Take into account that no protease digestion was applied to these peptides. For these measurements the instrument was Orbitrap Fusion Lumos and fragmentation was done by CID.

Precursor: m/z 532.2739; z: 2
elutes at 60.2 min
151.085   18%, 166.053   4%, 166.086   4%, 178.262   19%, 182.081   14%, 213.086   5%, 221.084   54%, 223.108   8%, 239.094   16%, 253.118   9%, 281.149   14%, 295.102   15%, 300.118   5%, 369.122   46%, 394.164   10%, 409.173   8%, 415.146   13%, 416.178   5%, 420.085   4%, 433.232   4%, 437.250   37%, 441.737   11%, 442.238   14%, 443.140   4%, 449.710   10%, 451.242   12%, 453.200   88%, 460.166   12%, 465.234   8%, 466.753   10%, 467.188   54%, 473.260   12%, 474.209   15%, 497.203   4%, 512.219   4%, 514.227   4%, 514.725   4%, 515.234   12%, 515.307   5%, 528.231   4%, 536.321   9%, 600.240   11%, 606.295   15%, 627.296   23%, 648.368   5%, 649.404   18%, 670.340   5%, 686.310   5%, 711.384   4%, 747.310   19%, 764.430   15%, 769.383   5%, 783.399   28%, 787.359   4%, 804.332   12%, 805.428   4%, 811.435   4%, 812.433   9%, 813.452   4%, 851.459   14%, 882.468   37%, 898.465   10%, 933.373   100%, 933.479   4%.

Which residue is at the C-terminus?
The residue is tyrosine (Y).

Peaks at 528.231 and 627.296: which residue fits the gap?
Delta = 99.065; match: valine (V) (residue mass 99.068).

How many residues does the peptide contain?
Number of residues: 9.

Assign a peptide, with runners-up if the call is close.
DPSDLVRVY (99%)

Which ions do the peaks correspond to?
y(1) 182.081
y(2) 281.149
y(3) 437.250
y(4) 536.321
y(5) 649.404
y(6) 764.430
y(7) 851.459
b(2) 213.086
b(3) 300.118
b(4) 415.146
b(5) 528.231
b(6) 627.296
b(7) 783.399
b(8) 882.468
b(8)^2 441.737
Likely also present: HPDYSFGEL, charge 2, m/z 532.74; its peaks: y(4) 465.234, b(5) 600.240, b(6) 747.310, b(7) 804.332, b(8) 933.373